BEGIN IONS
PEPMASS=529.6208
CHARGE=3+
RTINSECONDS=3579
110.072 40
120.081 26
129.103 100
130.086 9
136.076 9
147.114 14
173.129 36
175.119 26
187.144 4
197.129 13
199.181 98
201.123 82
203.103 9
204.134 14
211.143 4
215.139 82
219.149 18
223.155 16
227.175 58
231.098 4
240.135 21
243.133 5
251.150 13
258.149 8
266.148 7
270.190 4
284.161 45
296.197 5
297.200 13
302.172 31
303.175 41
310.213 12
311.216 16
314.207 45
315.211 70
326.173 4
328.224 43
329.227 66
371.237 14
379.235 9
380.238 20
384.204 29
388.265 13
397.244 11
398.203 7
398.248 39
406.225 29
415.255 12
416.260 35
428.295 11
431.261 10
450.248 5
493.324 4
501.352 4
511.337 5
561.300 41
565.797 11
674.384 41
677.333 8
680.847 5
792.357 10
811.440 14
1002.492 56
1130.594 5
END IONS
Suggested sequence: LLTEKPLDMDNLGK 0.99
Modifications: none; Molecular formula: C69H119N17O23S; Calculated mass: 1585.8385 Da; Mass error: +1.3 ppm; Bond coverage: 9 of 13; Organism: Paracoccus denitrificans
Assigned peaks:
  129.103 y1-H2O
  130.086 y1-NH3
  147.114 y1
  199.181 a2
  204.134 y2
  227.175 b2
  310.213 b3-H2O
  326.173 int PLD
  328.224 b3
  398.248 b7++
  431.261 y4
  565.797 y10++
  677.333 y6
  680.847 y12++
  792.357 y7
  1002.492 y9
  1130.594 y10

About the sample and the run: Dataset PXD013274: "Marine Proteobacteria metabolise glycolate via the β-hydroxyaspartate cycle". The origin of the sample is Paracoccus denitrificans PD1222. Cleavage enzyme: trypsin. MS instrument: Q Exactive.